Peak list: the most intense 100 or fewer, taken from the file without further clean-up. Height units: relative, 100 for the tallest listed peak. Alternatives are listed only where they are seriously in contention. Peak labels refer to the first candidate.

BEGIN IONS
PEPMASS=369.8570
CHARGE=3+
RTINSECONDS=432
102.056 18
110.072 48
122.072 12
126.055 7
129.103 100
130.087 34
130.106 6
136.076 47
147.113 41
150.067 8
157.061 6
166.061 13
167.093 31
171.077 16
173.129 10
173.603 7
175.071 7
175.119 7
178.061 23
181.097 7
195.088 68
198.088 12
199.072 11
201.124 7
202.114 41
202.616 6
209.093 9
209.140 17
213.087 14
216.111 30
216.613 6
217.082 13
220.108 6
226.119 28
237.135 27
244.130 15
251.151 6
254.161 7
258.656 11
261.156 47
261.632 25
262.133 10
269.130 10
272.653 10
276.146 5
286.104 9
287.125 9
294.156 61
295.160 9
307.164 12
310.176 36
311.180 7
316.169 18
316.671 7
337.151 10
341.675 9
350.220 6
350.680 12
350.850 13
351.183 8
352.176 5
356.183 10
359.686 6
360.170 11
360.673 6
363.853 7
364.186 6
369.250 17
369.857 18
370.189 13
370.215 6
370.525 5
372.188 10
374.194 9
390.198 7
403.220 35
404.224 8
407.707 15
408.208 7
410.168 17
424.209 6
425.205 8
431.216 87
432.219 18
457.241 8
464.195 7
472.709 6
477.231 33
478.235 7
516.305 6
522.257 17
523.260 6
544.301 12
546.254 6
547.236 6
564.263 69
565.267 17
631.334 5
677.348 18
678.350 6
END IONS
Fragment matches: y1 = 147.11 | y2 = 261.16 | y3 = 390.20 | y4 = 477.23 | y5 = 564.26 | y6 = 677.35 | y7^2 = 407.71 | y8^2 = 457.24 | y9^3 = 350.85 | b2 = 195.09 | b3 = 294.16 | b4 = 431.22 | b4^2 = 216.11 | b5 = 544.30 | b5^2 = 272.65 | b6 = 631.33 | b6^2 = 316.17 | b7^2 = 359.69 | b8^2 = 424.21 | y1-H2O = 129.10 | y1-NH3 = 130.09 | y2-NH3 = 244.13 | y3-H2O = 372.19 | y5-H2O = 546.25 | y5-NH3 = 547.24 | b3-H2O = 276.15 | b6-H2O^2 = 307.16 | b7-H2O^2 = 350.68 | a2 = 167.09 | a4 = 403.22 | a5 = 516.31 | precursor-H2O^3 = 363.85 | precursor^3 = 369.86 | int. SS-H2O = 157.06 | int. LS-CO = 173.13 | int. SS = 175.07 | int. SE-H2O = 199.07 | int. LS = 201.12 | int. HV-CO = 209.14 | int. SE = 217.08 | int. HV = 237.14 | int. HL = 251.15 | int. VHL = 350.22 | int. HVH = 374.19 | imm. E = 102.06 | imm. H = 110.07 | y1-H2O 13C = 130.11 | b4^2 13C = 216.61 | b3 13C = 295.16 | b6^2 13C = 316.67 | y9^3 13C = 351.18 | precursor-H2O^3 13C = 364.19 | precursor^3 13C = 370.19 | precursor^3 13C2 = 370.53 | a4 13C = 404.22 | y7^2 13C = 408.21 | b4 13C = 432.22 | y4 13C = 478.24 | y5 13C = 565.27 | y6 13C = 678.35
Possible peptides:
1. GHVHLSSENK [very high]
Molecular formula: C46H74N16O16 | Theoretical neutral mass: 1106.5469 Da | Mass error: +2.1 ppm | Explained intensity: 69% | Backbone bonds with an ion: 9 of 9 | Precursor neutral mass: 1106.549 Da

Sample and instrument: Sample: Homo sapiens. Sample conditions: material: blood plasma. Fragmentation was done with HCD.